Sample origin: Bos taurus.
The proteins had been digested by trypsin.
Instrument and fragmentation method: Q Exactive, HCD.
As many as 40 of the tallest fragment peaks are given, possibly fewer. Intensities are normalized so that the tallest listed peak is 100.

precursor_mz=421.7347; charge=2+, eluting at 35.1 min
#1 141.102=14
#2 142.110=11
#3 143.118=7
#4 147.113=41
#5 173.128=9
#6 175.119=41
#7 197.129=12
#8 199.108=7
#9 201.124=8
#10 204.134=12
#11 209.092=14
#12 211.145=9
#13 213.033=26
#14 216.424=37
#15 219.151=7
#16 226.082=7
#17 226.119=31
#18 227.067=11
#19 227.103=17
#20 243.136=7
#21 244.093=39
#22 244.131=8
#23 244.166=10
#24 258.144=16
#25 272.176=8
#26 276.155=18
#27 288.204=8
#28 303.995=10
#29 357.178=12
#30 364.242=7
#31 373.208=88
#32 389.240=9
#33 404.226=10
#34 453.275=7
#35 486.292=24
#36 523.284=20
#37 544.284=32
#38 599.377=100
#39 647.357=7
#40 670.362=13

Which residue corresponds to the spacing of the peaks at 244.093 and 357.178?
The gap equals 113.085 and corresponds to leucine or isoleucine (L/I), which has a residue mass of 113.084.

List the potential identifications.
{"DQLLPEK": "99%"}

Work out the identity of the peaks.
147.113 is y1 | 276.155 is y2 | 373.208 is y3 | 486.292 is y4 | 599.377 is y5 | 244.093 is b2 | 357.178 is b3 | 258.144 is y2-18 | 226.082 is b2-18 | 227.067 is b2-17 | 199.108 is int PE-28 | 209.092 is int PE-18 | 211.145 is int LP | 227.103 is int PE

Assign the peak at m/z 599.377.
m/z 599.377: y5, the last 5 residues (LLPEK), charge 1+.

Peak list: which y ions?
y1, y2, y3, y4 and y5.

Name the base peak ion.
The ion y5 accounts for m/z 599.377: the last 5 residues (LLPEK), charge 1+.

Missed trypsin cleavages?
None were missed.